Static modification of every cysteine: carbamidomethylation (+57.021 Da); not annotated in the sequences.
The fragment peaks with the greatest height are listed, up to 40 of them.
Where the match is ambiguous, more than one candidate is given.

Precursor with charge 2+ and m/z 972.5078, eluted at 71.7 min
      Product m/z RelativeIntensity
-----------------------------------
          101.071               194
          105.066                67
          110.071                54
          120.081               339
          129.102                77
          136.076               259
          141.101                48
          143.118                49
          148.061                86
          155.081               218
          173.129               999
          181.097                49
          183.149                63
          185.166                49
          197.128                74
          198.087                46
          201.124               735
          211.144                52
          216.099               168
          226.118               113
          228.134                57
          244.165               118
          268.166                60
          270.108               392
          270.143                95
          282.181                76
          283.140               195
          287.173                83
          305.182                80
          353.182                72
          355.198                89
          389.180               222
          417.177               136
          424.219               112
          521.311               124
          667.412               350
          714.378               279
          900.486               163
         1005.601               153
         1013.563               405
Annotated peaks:
mz,ion
173.13,a2
201.12,b2
1013.56,y9
270.11,int. PGD
120.08,F immonium
714.38,y6
155.08,int. PG
283.14,int. QPG
101.07,Q immonium
216.10,int. SQ
900.49,y8
417.18,int. PGDF
244.17,y2
226.12,int. QP
270.14,b3-H2O
355.20,y3-NH3
129.10,y1-H2O
228.13,int. LN
198.09,int. SQ-H2O
Matches:
1. SLSQPGDFVLSVLNDQPK (prob. 80%)
Precursor neutral mass: 1943.001 Da

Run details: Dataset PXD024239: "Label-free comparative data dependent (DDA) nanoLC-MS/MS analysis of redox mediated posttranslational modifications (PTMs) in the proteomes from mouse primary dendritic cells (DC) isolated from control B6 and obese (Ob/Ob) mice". Species of origin: Mus musculus. The study asks whether obesity and type 2 diabetes-like metabolic conditions increase glycation, glycoxidation and carbonylation of proteins in antigen presenting cells. Dendritic cells were isolated from leptin-deficient Ob/Ob mice and age-matched C57BL/6 controls in biological triplicates, and label-free bottom-up proteomics mapped redox-mediated post-translational modifications. Enzyme used for proteolysis: trypsin. Recorded on Q Exactive HF.